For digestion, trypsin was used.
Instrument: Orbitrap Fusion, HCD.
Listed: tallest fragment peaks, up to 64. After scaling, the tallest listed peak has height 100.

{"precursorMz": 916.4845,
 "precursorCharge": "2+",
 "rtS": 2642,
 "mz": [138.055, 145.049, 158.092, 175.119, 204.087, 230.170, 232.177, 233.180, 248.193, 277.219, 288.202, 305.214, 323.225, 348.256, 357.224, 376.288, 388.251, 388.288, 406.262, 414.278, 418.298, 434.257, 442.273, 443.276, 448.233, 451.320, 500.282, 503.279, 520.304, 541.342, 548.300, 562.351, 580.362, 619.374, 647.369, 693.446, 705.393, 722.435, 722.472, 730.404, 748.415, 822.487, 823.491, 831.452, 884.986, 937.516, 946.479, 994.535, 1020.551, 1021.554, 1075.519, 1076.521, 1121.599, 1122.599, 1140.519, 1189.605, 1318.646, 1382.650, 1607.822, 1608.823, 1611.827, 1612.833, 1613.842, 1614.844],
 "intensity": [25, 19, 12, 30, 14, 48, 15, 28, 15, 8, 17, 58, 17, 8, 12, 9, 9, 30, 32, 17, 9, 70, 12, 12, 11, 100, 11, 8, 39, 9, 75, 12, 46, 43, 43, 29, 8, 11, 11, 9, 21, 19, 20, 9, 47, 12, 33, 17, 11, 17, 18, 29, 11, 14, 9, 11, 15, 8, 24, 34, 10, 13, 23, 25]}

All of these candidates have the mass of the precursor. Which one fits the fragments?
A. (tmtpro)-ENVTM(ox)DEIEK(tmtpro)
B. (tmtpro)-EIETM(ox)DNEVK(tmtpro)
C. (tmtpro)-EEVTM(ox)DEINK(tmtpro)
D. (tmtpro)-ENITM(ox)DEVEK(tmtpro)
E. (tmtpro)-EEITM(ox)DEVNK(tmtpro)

Option: A; peptide: (tmtpro)-ENVTM(ox)DEIEK(tmtpro).

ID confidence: firm, 99%
Peak annotations:
| m/z | ion |
|---|---|
| 451.320 | y_1 |
| 580.362 | y_2 |
| 693.446 | y_3 |
| 822.487 | y_4 |
| 937.516 | y_5 |
| 434.257 | b_1 |
| 548.300 | b_2 |
| 647.369 | b_3 |
| 748.415 | b_4 |
| 562.351 | y_2-H2O |
| 1020.551 | y_6-CH4SO |
| 1121.599 | y_7-CH4SO |
| 730.404 | b_4-H2O |
| 831.452 | b_5-CH4SO |
| 946.479 | b_6-CH4SO |
| 1075.519 | b_7-CH4SO |
| 406.262 | a_1 |
| 520.304 | a_2 |
| 619.374 | a_3 |
| 305.214 | tag ion |
| 823.491 | y_4 isotope |
| 1122.599 | y_7-CH4SO isotope |